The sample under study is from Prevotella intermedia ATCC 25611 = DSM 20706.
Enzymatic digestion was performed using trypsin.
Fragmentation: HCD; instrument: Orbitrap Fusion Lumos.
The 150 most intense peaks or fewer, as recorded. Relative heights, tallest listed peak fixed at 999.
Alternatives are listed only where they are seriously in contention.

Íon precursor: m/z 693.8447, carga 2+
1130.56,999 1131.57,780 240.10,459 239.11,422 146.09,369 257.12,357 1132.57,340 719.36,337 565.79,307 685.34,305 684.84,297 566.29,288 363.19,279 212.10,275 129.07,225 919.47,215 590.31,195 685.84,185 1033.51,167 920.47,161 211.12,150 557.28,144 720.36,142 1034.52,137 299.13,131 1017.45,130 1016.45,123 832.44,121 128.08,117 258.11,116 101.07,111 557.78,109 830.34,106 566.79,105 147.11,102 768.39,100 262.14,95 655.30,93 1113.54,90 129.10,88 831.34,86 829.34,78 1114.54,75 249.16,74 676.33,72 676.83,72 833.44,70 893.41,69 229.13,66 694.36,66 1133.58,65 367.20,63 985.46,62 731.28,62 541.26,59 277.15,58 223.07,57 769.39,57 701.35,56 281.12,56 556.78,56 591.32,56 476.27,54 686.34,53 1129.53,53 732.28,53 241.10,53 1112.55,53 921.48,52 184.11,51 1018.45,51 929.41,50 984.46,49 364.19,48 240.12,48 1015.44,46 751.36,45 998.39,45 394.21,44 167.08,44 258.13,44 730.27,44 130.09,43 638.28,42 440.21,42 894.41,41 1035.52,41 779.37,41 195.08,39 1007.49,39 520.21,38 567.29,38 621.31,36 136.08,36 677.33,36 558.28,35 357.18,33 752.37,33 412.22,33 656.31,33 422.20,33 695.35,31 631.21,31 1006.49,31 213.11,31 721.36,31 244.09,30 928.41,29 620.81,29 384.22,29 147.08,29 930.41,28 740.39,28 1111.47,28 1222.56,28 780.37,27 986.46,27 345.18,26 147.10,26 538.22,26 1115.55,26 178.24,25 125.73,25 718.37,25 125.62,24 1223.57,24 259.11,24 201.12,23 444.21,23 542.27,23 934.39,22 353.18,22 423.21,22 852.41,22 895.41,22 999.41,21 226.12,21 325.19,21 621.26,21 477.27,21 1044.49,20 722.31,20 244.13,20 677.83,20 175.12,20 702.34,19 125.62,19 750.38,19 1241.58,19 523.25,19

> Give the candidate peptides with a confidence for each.
QQPNSIENITDK, 0.99

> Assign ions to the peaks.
[(147.11, "y1"), (262.14, "y2"), (363.19, "y3"), (476.27, "y4"), (590.31, "y5"), (719.36, "y6"), (832.44, "y7"), (919.47, "y8"), (1033.51, "y9"), (1130.56, "y10"), (565.79, "y10^2"), (257.12, "b2"), (129.10, "y1-H2O"), (130.09, "y1-NH3"), (244.13, "y2-H2O"), (345.18, "y3-H2O"), (701.35, "y6-H2O"), (1112.55, "y10-H2O"), (1113.54, "y10-NH3"), (556.78, "y10-H2O^2"), (557.28, "y10-NH3^2"), (620.81, "y11-H2O^2"), (239.11, "b2-H2O"), (240.10, "b2-NH3"), (538.22, "b5-NH3"), (779.37, "b7-H2O"), (893.41, "b8-H2O"), (1006.49, "b9-H2O"), (1222.56, "b11-H2O"), (101.07, "a1"), (229.13, "a2"), (684.84, "precursor-H2O^2"), (184.11, "PN-CO internal"), (201.12, "SI internal"), (212.10, "PN internal"), (226.12, "QP internal"), (244.09, "EN internal"), (281.12, "PNS-H2O internal"), (299.13, "PNS internal"), (357.18, "IEN internal"), (412.22, "PNSI internal"), (444.21, "NSIE internal"), (541.26, "PNSIE internal"), (655.30, "PNSIEN internal"), (213.11, "PN internal+i"), (240.12, "b2-H2O+i"), (241.10, "b2-NH3+i"), (258.13, "b2+i"), (364.19, "y3+i"), (477.27, "y4+i"), (542.27, "PNSIE internal+i"), (557.78, "y10-NH3^2+i"), (558.28, "y10-NH3^2+2i"), (566.29, "y10^2+i"), (566.79, "y10^2+2i"), (567.29, "y10^2+3i"), (591.32, "y5+i"), (621.31, "y11-H2O^2+i"), (656.31, "PNSIEN internal+i"), (685.34, "precursor-H2O^2+i"), (685.84, "precursor-H2O^2+2i"), (686.34, "precursor-H2O^2+3i"), (702.34, "y6-H2O+i"), (720.36, "y6+i"), (721.36, "y6+2i"), (780.37, "b7-H2O+i"), (833.44, "y7+i"), (894.41, "b8-H2O+i"), (920.47, "y8+i"), (921.48, "y8+2i"), (1007.49, "b9-H2O+i"), (1034.52, "y9+i"), (1035.52, "y9+2i"), (1114.54, "y10-NH3+i"), (1115.55, "y10-NH3+2i"), (1131.57, "y10+i"), (1132.57, "y10+2i"), (1133.58, "y10+3i"), (1223.57, "b11-H2O+i")]

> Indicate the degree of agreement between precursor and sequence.
With a calculated m/z of 693.8466, the error comes to -2.8 ppm.

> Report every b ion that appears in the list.
b2.

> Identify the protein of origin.
Peptidase M6 (CUB97_03000, A0A2M8M7Z6), residues 536 to 547 (not unique: other genes encoding it, 12).

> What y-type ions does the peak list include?
y1, y2, y3, y4, y5, y6, y7, y8, y9 and y10.